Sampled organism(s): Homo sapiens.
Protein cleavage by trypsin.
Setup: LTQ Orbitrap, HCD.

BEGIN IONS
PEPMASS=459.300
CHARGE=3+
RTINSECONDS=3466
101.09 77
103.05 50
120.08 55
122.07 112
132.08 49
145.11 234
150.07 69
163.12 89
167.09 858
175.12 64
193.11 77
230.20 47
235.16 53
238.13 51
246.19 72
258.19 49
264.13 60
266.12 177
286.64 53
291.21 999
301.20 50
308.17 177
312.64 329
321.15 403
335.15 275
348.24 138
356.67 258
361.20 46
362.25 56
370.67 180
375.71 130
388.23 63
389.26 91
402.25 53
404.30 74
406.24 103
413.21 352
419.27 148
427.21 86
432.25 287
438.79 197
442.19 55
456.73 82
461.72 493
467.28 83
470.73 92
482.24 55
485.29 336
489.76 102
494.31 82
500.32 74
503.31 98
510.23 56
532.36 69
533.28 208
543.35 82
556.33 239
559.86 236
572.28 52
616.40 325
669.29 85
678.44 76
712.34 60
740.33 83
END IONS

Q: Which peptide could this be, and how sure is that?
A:
  (+144.10)-ILEVVK(+144.10)DK(+144.10), 99%

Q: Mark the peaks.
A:
- y1, 291.21
- y2, 406.24
- y3, 678.44
- y4++, 389.26
- y5++, 438.79
- y6++, 503.31
- y7++, 559.86
- b1, 258.19
- b3, 500.32
- b7++, 543.35
- y2-H2O, 388.23
- y6-H2O++, 494.31
- a1, 230.20
- whole tag, 145.11

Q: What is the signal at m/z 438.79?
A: You are looking at y5++ at m/z 438.79, which corresponds to the last 5 residues (VVKDK), charge 2+.